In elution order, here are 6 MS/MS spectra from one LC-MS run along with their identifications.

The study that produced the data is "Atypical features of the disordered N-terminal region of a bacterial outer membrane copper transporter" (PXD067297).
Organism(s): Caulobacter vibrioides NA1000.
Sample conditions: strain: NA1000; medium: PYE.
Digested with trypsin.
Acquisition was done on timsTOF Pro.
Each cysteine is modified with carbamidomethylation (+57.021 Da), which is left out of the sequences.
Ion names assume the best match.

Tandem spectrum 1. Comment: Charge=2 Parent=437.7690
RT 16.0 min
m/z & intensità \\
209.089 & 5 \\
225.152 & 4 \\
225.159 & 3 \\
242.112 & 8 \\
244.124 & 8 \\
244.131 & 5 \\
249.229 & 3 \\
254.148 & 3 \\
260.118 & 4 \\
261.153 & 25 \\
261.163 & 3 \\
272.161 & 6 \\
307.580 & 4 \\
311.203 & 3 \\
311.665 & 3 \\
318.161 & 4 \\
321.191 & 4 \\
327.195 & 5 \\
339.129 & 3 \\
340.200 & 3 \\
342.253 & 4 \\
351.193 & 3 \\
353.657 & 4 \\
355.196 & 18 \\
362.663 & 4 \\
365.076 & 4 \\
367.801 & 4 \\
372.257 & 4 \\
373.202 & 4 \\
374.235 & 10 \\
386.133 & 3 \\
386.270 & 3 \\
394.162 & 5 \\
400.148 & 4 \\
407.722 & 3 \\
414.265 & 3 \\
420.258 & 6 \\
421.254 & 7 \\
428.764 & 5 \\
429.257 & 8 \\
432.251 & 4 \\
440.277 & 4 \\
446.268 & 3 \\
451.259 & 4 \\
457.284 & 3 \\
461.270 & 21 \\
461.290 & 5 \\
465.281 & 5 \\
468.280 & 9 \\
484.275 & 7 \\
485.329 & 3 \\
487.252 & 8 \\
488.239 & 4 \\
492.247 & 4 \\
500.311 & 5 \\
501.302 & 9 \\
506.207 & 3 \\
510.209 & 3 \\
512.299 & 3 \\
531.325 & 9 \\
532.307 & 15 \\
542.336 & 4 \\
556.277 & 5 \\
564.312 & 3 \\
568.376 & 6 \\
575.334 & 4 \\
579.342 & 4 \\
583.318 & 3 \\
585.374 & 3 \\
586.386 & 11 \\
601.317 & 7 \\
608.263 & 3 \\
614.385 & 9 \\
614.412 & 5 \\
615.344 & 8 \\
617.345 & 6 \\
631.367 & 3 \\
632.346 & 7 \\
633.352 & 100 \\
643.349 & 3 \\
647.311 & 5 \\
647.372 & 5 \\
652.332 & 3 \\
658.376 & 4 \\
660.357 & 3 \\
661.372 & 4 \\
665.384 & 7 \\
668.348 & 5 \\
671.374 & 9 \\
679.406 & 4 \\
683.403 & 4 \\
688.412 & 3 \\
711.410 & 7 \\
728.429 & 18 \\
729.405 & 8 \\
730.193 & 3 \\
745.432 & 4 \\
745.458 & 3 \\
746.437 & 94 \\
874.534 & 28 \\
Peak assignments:
261.15 y2 +NK
374.24 y3 +I
461.27 y4 +S
532.31 y5 +A
633.35 y6 +T
746.44 y7 +L
414.27 b4
501.30 b5 +S
614.39 b6 +I
728.43 b7 +N
244.13 y2-NH3
615.34 y6-H2O
729.41 y7-NH3
225.16 b2-NH3
484.28 b5-NH3
711.41 b7-NH3
586.39 a6
428.76 precursor-H2O(2+)
429.26 precursor-NH3(2+)
874.53 precursor
254.15 int ASI-H2O
272.16 int ASI
Likeliest peptide: KLTASINK - 99%

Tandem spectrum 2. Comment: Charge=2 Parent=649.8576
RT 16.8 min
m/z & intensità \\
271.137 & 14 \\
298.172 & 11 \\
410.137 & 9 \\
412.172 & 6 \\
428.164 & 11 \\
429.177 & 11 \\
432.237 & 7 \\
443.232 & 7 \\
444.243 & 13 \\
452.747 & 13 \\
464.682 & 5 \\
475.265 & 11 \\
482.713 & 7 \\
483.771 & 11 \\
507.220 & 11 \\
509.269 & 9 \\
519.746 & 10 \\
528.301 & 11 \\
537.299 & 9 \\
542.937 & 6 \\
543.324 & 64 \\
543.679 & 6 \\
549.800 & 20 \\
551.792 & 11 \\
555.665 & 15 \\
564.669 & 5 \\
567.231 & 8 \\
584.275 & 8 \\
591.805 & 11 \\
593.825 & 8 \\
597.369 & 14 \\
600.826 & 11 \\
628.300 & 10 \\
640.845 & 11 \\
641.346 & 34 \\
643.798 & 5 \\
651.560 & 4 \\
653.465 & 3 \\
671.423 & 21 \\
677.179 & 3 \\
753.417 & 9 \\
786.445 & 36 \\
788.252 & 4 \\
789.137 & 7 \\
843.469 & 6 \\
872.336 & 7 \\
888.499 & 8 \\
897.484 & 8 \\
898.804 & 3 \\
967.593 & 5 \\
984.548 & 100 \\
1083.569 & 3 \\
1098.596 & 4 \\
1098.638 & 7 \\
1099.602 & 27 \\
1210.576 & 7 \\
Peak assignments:
543.32 y5
671.42 y6 +K
786.45 y7 +D
444.24 y8(2+) +T
984.55 y9 +P
1098.60 y10 +N
549.80 y10(2+)
628.30 b6
483.77 b9(2+) +KPI
591.81 y11-NH3(2+)
640.85 precursor-H2O(2+)
641.35 precursor-NH3(2+)
Likeliest peptide: VTNPTDKPITGR - 99%

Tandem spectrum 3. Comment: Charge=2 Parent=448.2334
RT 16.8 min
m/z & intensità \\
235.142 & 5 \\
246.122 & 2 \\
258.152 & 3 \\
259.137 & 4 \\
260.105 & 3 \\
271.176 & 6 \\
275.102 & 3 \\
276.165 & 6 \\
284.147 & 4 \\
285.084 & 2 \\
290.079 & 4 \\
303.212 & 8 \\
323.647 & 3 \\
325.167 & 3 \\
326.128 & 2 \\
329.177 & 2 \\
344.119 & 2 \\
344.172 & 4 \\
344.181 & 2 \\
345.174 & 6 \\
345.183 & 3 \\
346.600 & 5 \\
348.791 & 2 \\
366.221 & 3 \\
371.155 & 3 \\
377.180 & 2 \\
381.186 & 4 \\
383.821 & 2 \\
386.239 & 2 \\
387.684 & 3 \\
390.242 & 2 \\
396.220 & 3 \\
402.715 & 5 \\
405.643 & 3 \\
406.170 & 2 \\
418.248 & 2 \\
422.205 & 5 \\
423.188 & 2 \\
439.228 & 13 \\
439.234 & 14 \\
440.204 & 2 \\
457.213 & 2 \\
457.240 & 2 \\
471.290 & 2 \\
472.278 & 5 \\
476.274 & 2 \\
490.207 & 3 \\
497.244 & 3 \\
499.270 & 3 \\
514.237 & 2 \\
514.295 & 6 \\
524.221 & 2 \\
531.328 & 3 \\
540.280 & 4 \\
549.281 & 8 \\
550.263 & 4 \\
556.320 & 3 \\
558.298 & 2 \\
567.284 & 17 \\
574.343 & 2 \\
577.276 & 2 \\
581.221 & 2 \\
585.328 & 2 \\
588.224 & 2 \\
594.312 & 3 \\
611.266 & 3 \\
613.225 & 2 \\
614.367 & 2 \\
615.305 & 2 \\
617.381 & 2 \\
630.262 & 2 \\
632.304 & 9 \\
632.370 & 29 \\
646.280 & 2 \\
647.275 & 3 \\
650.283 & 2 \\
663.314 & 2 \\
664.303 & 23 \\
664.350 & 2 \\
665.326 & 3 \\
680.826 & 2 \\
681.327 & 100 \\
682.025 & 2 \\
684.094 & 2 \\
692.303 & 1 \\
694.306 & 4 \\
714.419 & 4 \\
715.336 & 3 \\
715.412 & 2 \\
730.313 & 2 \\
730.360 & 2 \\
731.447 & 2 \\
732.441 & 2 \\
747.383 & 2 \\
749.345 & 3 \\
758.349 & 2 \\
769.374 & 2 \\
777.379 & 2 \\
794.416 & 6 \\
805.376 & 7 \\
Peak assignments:
276.17 y2 +TR
439.23 y3 +Y
567.28 y4 +Q
284.15 y4(2+)
681.33 y5 +N
794.42 y6 +L
329.18 b3 +TLN
457.24 b4 +Q
258.15 y2-H2O
259.14 y2-NH3
422.21 y3-NH3
549.28 y4-H2O
550.26 y4-NH3
663.31 y5-H2O
664.30 y5-NH3
777.38 y6-NH3
406.17 int NQY
Likeliest peptide: TLNQYTR - 99%

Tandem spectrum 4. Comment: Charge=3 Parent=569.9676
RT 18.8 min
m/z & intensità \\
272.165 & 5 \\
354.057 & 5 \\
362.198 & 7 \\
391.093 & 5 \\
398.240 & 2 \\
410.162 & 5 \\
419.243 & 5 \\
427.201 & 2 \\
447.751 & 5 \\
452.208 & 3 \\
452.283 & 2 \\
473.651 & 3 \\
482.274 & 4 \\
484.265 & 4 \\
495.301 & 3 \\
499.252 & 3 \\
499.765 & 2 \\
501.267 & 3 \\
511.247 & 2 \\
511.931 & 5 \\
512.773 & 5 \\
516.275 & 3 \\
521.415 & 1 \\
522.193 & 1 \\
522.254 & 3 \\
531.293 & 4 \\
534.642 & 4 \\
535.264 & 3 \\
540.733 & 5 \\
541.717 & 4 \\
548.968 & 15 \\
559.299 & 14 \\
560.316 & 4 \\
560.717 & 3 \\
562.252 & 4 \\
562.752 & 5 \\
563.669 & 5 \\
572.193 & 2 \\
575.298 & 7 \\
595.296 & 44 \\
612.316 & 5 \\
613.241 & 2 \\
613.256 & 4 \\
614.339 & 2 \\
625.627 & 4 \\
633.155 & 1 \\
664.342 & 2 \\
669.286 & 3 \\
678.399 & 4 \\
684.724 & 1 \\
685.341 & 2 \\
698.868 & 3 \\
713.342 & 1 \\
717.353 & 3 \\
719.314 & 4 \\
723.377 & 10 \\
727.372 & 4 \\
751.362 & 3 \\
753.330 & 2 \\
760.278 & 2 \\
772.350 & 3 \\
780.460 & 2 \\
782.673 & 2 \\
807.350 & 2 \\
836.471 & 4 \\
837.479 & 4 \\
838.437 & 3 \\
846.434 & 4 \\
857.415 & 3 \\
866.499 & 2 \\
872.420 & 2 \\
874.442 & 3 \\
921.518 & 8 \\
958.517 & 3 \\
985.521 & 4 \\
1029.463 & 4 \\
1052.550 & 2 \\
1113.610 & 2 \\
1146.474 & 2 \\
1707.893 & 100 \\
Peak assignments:
595.30 y5
723.38 y6 +K
362.20 y6(2+)
836.47 y7 +I
1052.55 y9 +SE
575.30 y10(2+) +P
559.30 b5
872.42 b8 +PSE
985.52 b9 +I
1113.61 b10 +K
698.87 b13(2+) +PGE
495.30 b5-CH4SO
921.52 b9-CH4SO
1707.89 precursor
Likeliest peptide: M(ox)RVGVPSEIKPGEHR - 90%

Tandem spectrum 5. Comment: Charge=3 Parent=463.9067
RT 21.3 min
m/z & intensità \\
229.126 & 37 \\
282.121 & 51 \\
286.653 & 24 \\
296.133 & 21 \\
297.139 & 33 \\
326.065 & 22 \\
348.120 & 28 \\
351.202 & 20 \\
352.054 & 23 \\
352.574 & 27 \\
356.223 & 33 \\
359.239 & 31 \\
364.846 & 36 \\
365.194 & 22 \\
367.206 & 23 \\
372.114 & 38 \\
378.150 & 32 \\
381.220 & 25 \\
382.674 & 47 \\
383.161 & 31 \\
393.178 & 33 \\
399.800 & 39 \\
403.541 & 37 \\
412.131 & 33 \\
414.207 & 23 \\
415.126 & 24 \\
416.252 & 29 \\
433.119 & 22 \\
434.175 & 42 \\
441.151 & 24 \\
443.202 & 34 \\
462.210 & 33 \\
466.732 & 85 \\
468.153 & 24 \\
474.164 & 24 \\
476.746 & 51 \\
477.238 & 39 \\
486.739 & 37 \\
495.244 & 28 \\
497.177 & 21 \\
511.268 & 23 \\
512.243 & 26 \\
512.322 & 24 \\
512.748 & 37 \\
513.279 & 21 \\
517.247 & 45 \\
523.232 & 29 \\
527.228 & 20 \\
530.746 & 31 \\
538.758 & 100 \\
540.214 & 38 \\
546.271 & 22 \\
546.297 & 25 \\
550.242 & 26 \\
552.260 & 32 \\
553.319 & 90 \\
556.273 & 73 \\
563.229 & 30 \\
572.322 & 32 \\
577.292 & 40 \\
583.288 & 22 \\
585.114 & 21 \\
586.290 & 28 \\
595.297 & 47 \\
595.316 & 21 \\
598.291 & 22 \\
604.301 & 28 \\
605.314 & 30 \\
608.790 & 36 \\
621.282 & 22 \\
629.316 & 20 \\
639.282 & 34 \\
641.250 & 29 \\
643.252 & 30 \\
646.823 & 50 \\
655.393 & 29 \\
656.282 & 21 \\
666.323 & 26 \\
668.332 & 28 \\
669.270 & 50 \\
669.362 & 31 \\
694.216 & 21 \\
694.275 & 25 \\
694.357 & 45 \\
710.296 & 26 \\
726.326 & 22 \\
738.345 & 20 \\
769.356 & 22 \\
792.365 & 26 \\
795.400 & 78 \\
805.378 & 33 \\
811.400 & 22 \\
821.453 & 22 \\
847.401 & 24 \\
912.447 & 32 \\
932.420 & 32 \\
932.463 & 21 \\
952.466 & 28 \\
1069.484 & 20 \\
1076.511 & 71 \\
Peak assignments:
351.20 y3 +FGK
694.36 y7
795.40 y8 +T
932.46 y9 +H
466.73 y9(2+)
495.24 y10(2+) +G
1076.51 y11 +S
538.76 y11(2+)
595.30 y12(2+) +I
595.32 b6
586.29 y12-H2O(2+)
Likeliest peptide: VTISGHTSANAFGK - 99%

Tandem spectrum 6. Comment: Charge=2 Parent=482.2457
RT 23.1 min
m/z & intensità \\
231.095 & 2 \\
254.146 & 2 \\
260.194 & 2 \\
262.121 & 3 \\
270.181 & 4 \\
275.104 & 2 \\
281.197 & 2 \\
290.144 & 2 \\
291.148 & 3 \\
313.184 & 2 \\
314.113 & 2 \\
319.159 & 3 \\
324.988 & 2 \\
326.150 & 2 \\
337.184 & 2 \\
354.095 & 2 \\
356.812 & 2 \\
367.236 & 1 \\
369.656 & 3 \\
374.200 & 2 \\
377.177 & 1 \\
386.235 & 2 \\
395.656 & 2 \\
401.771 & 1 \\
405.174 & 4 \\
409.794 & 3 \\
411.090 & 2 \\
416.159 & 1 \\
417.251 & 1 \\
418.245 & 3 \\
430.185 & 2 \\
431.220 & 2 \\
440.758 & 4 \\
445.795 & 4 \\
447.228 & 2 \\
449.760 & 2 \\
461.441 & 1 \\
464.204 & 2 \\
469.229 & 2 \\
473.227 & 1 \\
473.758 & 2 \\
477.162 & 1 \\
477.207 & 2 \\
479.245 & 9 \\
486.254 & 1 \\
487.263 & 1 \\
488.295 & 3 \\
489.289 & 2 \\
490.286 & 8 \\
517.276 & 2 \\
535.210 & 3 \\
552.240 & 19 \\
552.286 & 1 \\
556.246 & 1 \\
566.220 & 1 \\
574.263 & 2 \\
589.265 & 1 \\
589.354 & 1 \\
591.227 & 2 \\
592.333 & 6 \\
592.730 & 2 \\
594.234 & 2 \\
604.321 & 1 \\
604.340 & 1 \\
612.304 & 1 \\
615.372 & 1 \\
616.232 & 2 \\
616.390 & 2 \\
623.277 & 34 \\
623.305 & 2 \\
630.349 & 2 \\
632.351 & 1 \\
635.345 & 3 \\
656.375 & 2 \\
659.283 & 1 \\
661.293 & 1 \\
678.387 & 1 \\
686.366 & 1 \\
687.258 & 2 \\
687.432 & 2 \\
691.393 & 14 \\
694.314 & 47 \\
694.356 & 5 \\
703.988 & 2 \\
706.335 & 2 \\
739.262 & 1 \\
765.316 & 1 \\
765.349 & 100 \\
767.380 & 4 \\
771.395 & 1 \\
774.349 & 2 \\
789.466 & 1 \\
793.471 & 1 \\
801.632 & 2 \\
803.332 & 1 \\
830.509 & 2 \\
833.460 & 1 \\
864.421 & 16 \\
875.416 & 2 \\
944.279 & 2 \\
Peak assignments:
290.14 y2 +DR
405.17 y3 +D
552.24 y4 +F
623.28 y5 +A
694.31 y6 +A
765.35 y7 +A
864.42 y8 +V
270.18 b3 +VVA
535.21 y4-NH3
313.18 int VAAA
Likeliest peptide: VVAAAFDDR - 99%